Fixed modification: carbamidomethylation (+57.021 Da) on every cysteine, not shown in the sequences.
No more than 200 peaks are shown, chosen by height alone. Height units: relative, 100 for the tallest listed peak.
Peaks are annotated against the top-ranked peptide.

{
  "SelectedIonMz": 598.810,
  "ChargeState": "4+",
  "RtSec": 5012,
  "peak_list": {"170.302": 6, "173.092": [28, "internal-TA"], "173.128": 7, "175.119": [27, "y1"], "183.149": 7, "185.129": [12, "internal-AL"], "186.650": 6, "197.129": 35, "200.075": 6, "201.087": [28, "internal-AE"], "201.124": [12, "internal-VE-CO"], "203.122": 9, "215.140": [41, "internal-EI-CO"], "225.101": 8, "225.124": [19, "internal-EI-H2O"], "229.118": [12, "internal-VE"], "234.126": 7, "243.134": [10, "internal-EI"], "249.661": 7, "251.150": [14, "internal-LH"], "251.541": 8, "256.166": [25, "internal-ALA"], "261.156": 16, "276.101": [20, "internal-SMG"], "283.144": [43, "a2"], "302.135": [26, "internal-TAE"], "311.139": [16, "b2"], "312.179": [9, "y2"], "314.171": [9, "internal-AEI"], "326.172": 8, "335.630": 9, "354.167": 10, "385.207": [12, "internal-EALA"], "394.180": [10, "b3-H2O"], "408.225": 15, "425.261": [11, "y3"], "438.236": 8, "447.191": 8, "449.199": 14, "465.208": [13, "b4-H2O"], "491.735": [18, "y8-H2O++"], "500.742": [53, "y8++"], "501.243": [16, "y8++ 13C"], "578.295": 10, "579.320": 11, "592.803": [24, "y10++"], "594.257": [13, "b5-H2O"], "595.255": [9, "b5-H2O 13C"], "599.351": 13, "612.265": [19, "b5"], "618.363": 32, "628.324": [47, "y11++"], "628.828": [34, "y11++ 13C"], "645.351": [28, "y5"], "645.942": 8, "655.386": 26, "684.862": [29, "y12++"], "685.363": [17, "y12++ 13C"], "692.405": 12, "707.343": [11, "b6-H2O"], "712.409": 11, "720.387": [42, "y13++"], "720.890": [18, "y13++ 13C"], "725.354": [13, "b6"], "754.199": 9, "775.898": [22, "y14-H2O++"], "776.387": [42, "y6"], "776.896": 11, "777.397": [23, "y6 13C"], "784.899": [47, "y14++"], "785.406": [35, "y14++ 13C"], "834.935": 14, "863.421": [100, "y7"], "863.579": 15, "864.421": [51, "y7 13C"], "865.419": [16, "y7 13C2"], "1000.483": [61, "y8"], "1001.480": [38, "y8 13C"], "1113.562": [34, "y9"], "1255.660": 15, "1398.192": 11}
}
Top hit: FYTAEIVEALAALHSMGYIHR (0.99)
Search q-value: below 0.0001 | Order not fixed by the main ion series: F1-Y2, T3-E5, G17-Y18

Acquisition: Proteins were cut into peptides with trypsin. The fragments were produced by HCD.